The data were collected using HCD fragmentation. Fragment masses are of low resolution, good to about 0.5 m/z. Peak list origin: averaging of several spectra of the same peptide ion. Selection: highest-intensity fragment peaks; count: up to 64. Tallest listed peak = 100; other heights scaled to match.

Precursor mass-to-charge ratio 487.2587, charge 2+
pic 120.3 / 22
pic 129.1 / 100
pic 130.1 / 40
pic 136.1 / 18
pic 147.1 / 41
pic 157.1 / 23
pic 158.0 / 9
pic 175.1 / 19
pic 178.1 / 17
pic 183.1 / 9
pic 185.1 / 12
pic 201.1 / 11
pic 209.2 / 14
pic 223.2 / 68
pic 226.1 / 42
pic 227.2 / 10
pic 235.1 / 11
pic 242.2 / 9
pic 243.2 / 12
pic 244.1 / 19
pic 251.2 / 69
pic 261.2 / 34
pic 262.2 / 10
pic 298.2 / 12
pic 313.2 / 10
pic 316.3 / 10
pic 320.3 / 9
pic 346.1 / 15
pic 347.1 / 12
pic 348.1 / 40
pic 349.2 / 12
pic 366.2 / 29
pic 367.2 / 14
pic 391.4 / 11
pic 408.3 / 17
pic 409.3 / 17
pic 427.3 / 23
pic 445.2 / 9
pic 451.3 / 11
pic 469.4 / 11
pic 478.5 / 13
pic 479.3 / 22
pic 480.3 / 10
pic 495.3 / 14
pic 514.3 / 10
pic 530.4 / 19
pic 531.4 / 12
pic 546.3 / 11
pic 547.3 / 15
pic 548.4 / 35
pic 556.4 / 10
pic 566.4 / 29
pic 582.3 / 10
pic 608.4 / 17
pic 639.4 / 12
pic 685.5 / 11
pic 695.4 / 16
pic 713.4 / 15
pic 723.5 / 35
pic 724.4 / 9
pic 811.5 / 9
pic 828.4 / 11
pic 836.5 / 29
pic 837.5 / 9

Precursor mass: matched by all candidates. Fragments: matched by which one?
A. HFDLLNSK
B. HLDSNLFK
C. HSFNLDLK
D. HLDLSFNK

It is D, HLDLSFNK.

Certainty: 99%
Peak annotations: Imm-F = 120.3, y1-H2O = 129.1, y1 = 147.1, a2 = 223.2, y2-H2O = 243.2, y2-NH3 = 244.1, b2 = 251.2, y2 = 261.2, b3-H2O = 348.1, b3 = 366.2, y3 = 408.3, prec-H2O++ = 478.5, b4 = 479.3, b4 iso1 = 480.3, y4 = 495.3, b5-H2O = 548.4, b5 = 566.4, y5 = 608.4, b6-H2O = 695.4, b6 = 713.4, y6 = 723.5, y6 iso1 = 724.4, y7 = 836.5, y7 iso1 = 837.5